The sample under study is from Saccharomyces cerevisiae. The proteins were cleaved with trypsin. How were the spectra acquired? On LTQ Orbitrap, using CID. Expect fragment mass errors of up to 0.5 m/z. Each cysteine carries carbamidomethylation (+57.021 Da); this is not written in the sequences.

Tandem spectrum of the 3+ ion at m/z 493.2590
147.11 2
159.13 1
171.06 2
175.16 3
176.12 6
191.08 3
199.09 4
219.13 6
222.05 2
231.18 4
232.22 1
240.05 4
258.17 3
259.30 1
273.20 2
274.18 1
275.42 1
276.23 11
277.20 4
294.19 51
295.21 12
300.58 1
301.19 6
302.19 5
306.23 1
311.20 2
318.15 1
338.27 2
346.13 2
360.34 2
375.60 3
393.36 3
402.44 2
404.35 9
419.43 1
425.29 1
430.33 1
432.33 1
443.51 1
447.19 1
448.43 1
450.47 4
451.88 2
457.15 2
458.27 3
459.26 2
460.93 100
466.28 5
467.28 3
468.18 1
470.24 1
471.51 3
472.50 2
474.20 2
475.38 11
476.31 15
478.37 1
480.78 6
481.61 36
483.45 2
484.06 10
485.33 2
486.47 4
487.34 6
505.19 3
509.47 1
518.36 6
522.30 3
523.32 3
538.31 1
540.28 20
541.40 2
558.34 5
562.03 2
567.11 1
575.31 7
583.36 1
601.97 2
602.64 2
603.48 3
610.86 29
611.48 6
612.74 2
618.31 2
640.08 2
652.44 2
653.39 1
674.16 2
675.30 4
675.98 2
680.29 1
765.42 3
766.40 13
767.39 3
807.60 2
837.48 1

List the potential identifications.
EKANDIGFHKYR (confidence 99%)

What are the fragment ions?
y(1) = 175.16; b(2) = 258.17; a(3) = 301.19; y(6)(2+) = 404.35; y(7)(2+) = 460.93; y(3) = 466.28; y(8)(2+) = 518.36; b(5)-H2O = 540.28; b(5)-H2O 13C = 541.40; b(5) = 558.34; y(9)(2+) = 575.31; y(4) = 603.48; y(10)(2+) = 610.86; b(11)(2+) = 652.44

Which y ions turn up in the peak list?
y1, y3, y4, y6, y7, y8, y9 and y10.

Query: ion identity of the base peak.
Peak m/z 460.93 -> y(7)(2+): the last 7 residues (IGFHKYR), charge 2+.